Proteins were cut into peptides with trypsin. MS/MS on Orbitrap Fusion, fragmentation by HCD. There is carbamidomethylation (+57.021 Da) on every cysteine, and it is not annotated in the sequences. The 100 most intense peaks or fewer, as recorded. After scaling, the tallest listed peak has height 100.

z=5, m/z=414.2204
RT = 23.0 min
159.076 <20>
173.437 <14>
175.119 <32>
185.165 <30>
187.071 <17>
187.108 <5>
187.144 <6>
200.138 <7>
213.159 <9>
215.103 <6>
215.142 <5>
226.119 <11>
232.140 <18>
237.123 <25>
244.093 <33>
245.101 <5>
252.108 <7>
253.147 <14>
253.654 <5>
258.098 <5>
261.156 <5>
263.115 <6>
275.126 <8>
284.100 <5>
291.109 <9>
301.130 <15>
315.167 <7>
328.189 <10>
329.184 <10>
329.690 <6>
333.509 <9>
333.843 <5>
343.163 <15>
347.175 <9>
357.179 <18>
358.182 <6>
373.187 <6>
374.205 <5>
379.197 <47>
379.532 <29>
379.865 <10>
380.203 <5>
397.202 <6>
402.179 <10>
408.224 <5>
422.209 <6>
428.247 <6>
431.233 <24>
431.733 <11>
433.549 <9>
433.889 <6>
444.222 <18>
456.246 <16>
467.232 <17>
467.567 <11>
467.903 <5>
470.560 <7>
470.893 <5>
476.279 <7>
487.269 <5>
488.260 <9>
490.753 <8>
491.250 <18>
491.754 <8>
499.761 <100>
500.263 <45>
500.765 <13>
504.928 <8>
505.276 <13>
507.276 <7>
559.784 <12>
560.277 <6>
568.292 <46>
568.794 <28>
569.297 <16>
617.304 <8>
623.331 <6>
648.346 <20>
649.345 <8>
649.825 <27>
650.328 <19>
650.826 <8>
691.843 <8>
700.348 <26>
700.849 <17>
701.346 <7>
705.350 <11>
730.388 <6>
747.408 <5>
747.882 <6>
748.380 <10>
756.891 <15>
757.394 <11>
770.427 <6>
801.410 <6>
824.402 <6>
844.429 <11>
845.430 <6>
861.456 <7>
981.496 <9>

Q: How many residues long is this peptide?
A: Residues: 18.

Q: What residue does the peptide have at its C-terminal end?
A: Residue: arginine (R).

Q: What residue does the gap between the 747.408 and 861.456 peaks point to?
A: Gap of 114.048 observed, consistent with residue mass 114.043 for asparagine (N).

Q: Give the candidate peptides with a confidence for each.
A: LVDAGVLTYHHNLESSRR (99%)

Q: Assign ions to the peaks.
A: 159.076 -> int. DA-CO, 175.119 -> y1, 185.165 -> a2, 187.071 -> int. DA, 187.108 -> int. VD-CO, 213.159 -> b2, 215.103 -> int. VD, 244.093 -> int. DAG, 252.108 -> int. HN, 253.147 -> y4^2+, 275.126 -> int. HH, 301.130 -> int. YH, 328.189 -> b3, 333.509 -> y8^3+, 333.843 -> y8^3+ iso1, 343.163 -> int. VDAG, 357.179 -> int. NLE, 358.182 -> int. NLE iso1, 374.205 -> y6^2+, 379.197 -> y9^3+, 379.532 -> y9^3+ iso1, 379.865 -> y9^3+ iso2, 380.203 -> y9^3+ iso3, 402.179 -> int. TYH, 431.233 -> y7^2+, 431.733 -> y7^2+ iso1, 433.549 -> y10^3+, 456.246 -> b5, 467.232 -> y11^3+, 467.567 -> y11^3+ iso1, 467.903 -> y11^3+ iso2, 487.269 -> y4-H2O, 488.260 -> y4-NH3, 490.753 -> y8-H2O^2+, 491.250 -> y8-NH3^2+, 491.754 -> y8-NH3^2+ iso1, 499.761 -> y8^2+, 500.263 -> y8^2+ iso1, 500.765 -> y8^2+ iso2, 504.928 -> y12^3+, 505.276 -> y4, 559.784 -> y9-NH3^2+, 568.292 -> y9^2+, 568.794 -> y9^2+ iso1, 569.297 -> y9^2+ iso2, 617.304 -> y5-NH3, 649.825 -> y10^2+, 650.328 -> y10^2+ iso1, 650.826 -> y10^2+ iso2, 691.843 -> y11-NH3^2+, 700.348 -> y11^2+, 700.849 -> y11^2+ iso1, 701.346 -> y11^2+ iso2, 730.388 -> y6-NH3, 747.408 -> y6, 747.882 -> y12-H2O^2+, 748.380 -> y12-NH3^2+, 756.891 -> y12^2+, 757.394 -> y12^2+ iso1, 844.429 -> y7-NH3, 845.430 -> y7-NH3 iso1, 861.456 -> y7, 981.496 -> y8-NH3

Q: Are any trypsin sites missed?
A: 1 left uncut: after R17.